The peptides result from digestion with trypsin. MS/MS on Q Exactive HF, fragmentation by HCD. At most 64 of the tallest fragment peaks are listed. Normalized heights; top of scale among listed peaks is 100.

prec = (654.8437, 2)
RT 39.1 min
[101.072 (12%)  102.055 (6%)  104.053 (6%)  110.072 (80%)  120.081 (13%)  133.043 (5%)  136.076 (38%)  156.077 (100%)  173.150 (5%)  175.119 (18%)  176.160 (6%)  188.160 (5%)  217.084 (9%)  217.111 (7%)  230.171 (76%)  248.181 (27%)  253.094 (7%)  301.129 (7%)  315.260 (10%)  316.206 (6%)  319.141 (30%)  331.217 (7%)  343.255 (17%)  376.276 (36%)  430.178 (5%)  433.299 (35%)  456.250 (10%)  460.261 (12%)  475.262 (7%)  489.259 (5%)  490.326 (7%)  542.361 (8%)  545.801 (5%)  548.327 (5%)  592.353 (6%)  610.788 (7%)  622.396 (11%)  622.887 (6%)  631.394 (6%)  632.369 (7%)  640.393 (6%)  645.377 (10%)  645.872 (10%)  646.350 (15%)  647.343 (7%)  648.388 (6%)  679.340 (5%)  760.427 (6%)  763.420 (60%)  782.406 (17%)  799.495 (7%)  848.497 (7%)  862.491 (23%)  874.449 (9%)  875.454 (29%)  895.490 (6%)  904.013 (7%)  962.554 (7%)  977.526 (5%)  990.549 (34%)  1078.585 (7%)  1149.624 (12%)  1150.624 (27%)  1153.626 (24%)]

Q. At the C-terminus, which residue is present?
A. Histidine (H).

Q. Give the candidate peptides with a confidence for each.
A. [TMT6plex]-IFGTDVQYH
Est. probability: 99%

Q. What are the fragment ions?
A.
156.077	y1
110.072	imm(H)
230.171	whole tag
763.420	b5
136.076	imm(Y)
990.549	b7
319.141	y2
862.491	b6
343.255	b1
120.081	imm(F)
101.072	imm(Q)
315.260	a1
217.084	TD internal
962.554	a7
301.129	y2-H2O
490.326	b2
648.388	b4
430.178	y3-NH3

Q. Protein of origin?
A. Methylsterol monooxygenase 1 (Msmo1, O35532), residues 271 to 279; number of other genes with the same peptide: 1.

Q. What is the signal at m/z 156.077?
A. That peak, m/z 156.077, is y1: the last residue (H), charge 1+.